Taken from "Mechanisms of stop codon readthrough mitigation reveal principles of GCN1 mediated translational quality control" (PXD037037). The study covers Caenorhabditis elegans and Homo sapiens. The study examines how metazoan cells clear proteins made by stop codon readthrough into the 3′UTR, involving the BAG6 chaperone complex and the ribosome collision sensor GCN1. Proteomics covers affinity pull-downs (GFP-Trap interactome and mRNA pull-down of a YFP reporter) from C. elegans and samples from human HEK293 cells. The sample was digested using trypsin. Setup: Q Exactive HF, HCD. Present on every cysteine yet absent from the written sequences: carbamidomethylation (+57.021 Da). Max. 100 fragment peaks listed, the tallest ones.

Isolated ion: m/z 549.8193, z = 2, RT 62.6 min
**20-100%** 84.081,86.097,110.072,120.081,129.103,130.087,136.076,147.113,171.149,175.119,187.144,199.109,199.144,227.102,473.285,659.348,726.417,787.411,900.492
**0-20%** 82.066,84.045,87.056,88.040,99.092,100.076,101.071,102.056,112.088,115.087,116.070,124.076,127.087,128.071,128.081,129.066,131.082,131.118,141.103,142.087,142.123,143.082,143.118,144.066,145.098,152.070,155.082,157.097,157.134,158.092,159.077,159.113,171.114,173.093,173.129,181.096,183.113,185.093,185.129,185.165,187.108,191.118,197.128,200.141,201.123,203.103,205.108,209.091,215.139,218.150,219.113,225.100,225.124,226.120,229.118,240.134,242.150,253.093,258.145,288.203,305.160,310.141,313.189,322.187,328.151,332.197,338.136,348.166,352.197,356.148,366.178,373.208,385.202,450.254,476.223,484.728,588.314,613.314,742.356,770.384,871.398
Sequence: VVLQADGQIR
Chance of being right: 99%
Runners-up: none
Modified residues: none
Calculated mass: 1097.6193 Da
Backbone bonds with an ion: 7 of 9
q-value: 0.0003
Protein: glutamate synthase (NADH) (CELE_W07E11.1, K8F7V7)
Residues: 1134-1143
Protein's organism: Caenorhabditis elegans
Residues the ladder does not order: G7-Q8
Fragment ions: 84.05 imm. Q-NH3, 86.10 imm. L/I, 88.04 imm. D, 101.07 imm. Q, 112.09 imm. R-NH3, 158.09 y1-NH3+, 171.15 a2+, 175.12 y1+, 199.14 b2+, 288.20 y2+, 313.19 internal LQA, 385.20 y7-H2O++, 473.29 y4+, 588.31 y5+, 659.35 y6+, 770.38 y7-NH3+, 787.41 y7+, 900.49 y8+